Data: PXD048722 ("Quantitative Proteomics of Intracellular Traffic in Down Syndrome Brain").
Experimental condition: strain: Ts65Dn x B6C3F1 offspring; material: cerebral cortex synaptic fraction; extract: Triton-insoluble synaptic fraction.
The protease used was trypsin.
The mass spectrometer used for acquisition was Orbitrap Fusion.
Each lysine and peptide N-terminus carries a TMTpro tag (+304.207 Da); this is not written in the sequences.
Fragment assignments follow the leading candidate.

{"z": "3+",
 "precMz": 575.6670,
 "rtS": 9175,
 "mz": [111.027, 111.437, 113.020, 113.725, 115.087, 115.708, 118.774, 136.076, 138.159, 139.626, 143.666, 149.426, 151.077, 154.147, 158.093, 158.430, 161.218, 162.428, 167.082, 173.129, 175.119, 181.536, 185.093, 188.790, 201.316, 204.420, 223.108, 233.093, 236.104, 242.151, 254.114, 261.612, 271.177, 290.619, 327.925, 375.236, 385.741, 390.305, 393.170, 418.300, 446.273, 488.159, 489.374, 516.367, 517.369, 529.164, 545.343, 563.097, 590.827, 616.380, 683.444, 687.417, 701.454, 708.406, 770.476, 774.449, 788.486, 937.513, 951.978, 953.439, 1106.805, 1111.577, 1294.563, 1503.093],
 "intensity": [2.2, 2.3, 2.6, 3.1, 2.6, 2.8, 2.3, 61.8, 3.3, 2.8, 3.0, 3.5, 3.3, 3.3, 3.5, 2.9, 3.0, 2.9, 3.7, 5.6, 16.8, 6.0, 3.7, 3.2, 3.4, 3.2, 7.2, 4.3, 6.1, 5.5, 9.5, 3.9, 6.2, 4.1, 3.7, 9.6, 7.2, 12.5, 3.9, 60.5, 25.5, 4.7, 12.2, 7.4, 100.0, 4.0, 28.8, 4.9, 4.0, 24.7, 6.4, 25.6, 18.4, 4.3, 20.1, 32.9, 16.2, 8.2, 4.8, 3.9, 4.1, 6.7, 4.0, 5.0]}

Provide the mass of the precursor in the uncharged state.
1723.979 Da. Working: subtract the proton mass 1.00728 from the m/z, then multiply by 3.

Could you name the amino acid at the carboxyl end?
Arginine, written R.

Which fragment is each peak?
136.076 Imm-Y | 158.093 y1-NH3 | 167.082 PS-H2O internal | 175.119 y1 | 185.093 PS internal | 242.151 AAV internal | 271.177 y2-NH3 | 375.236 y3 | 390.305 a1 | 418.300 b1 | 446.273 y4 | 489.374 a2 | 517.369 b2 | 545.343 y5 | 616.380 y6 | 683.444 b4-H2O | 687.417 y7 | 701.454 b4 | 770.476 b5-H2O | 774.449 y8 | 788.486 b5 | 937.513 y9 | 1111.577 y11

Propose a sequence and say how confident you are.
LVPSSYSAAVASLR
Posterior probability: 99%
Competing matches: none in contention

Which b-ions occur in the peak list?
b1, b2, b4 and b5.